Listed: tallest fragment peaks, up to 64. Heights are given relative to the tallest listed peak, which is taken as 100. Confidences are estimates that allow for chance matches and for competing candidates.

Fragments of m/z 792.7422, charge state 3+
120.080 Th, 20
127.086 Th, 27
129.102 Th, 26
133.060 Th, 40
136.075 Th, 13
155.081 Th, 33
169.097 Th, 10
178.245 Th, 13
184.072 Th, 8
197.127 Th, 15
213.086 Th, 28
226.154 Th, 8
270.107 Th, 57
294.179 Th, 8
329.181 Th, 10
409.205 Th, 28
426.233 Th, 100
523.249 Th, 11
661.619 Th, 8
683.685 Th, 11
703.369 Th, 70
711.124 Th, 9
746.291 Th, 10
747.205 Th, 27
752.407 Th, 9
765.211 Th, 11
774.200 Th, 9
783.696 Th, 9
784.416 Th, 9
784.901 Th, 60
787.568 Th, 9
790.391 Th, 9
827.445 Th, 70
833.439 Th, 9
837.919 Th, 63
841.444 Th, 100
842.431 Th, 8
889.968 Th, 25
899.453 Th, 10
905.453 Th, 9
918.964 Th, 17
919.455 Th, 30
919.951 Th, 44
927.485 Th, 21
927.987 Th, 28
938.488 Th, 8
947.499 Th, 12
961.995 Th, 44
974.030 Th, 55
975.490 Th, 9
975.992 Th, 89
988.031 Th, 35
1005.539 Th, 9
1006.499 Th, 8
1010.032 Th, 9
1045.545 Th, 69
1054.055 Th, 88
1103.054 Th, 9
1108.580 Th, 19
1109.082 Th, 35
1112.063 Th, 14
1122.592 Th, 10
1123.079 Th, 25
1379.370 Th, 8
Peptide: GPDPGVPAYRFVRFDYIPPVN
Match confidence: 0.90
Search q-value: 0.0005; Protein: Thrombospondin-2 (THBS2, P35442); Location: 47-67; Precursor neutral mass: 2375.205 Da; Order taken from the database: G1-P2, P4-V6, P7-D15, P19-V20
Peak labels: 120.080 (imm(F)); 127.086 (a2); 133.060 (y1); 136.075 (imm(Y)); 155.081 (b2); 169.097 (internal PA); 197.127 (internal VP); 213.086 (internal PD); 270.107 (b3); 294.179 (internal PPV); 329.181 (y3); 409.205 (y4-NH3); 426.233 (y4); 523.249 (b6); 837.919 (b15^2); 918.964 (y15-NH3^2); 919.455 (b16^2); 919.951 (b16^2 M+1); 927.485 (y15^2); 927.987 (y15^2 M+1); 975.992 (b17^2); 1045.545 (y18-NH3^2); 1054.055 (y18^2); 1103.054 (y19-NH3^2)

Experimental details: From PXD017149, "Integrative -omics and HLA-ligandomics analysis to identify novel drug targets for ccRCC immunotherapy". Species sampled: Homo sapiens. Conditions of this sample: material: tumor tissue; clinical group: clear cell renal cell carcinoma; extract: HLA class II peptides (Tü39 and L243 immunoprecipitation). Peptides analyzed as is, no protease digest. Instrument: LTQ Orbitrap; fragmentation: HCD.